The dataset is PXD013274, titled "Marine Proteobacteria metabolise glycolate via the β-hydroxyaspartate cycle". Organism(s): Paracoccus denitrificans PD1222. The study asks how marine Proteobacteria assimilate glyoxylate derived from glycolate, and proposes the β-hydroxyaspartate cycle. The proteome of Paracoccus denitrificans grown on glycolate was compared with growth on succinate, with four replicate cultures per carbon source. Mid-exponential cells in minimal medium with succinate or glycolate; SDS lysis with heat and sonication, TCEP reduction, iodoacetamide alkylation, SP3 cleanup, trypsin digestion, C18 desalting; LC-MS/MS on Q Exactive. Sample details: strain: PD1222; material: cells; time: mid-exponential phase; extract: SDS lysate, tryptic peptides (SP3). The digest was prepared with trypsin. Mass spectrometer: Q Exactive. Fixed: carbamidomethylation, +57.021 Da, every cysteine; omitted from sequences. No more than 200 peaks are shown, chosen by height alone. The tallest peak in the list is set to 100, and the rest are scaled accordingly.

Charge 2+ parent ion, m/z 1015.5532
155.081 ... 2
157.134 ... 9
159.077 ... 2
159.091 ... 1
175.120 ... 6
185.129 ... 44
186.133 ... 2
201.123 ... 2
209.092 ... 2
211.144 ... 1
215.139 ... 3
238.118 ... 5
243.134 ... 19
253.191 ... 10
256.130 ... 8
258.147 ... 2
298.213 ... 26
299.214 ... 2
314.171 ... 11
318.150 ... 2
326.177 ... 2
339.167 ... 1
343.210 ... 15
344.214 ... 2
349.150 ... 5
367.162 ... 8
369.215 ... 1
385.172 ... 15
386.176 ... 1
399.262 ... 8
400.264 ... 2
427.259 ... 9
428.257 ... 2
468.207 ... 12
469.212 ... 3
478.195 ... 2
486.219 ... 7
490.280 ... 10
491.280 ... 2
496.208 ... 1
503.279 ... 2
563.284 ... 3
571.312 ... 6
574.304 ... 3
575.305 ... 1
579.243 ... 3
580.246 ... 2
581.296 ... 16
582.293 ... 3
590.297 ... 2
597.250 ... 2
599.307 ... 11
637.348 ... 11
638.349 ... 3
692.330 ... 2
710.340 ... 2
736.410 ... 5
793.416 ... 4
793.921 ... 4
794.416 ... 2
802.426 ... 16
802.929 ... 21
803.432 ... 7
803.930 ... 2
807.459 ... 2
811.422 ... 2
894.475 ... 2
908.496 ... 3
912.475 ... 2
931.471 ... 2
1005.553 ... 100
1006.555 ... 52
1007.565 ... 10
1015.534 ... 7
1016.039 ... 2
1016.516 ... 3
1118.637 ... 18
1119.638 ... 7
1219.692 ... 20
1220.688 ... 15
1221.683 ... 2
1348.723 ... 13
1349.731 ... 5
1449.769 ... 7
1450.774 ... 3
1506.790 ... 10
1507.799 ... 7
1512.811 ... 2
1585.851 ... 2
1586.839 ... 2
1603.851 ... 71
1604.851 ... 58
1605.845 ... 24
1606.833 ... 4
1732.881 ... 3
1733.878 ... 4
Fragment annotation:
155.081,internal PG
157.134,a2
159.077,internal GT
175.120,y1
185.129,b2
186.133,b2 isotope
211.144,internal LP
215.139,internal TL
238.118,internal PGT-H2O
243.134,internal IE
256.130,internal PGT
298.213,b3
299.214,b3 isotope
314.171,internal AIE
326.177,y3-NH3
343.210,y3
344.214,y3 isotope
369.215,internal PTAV
385.172,internal EPGT
386.176,internal EPGT isotope
399.262,a4
400.264,a4 isotope
427.259,b4
486.219,internal PGTET
490.280,y4
491.280,y4 isotope
503.279,y9 2+
599.307,internal PGTETL
637.348,y5
638.349,y5 isotope
736.410,y6
793.416,b8-H2O
794.416,b8-H2O isotope
802.426,y15 2+
802.929,y15 2+ isotope
803.432,y15 2+ 2nd isotope
803.930,y15 2+ 3rd isotope
807.459,y7
811.422,b8
894.475,b9-H2O
908.496,y8
912.475,b9
1005.553,y9
1006.555,y9 isotope
1007.565,y9 2nd isotope
1118.637,y10
1119.638,y10 isotope
1219.692,y11
1220.688,y11 isotope
1221.683,y11 2nd isotope
1348.723,y12
1349.731,y12 isotope
1449.769,y13
1450.774,y13 isotope
1506.790,y14
1507.799,y14 isotope
1585.851,y15-H2O
1586.839,y15-NH3
1603.851,y15
1604.851,y15 isotope
1605.845,y15 2nd isotope
1732.881,y16
1733.878,y16 isotope
Call: IAIEPGTETLPTAVFFPAR
Confidence in the match: almost certain
Modifications: none | Calculated monoisotopic mass: 2029.0884 Da | Precursor mass error: +1.7 ppm | Share of listed intensity explained: 86% | Protein match: Molecular chaperone, DnaK (Pden_4255, A1B9X5) | Organism: Paracoccus denitrificans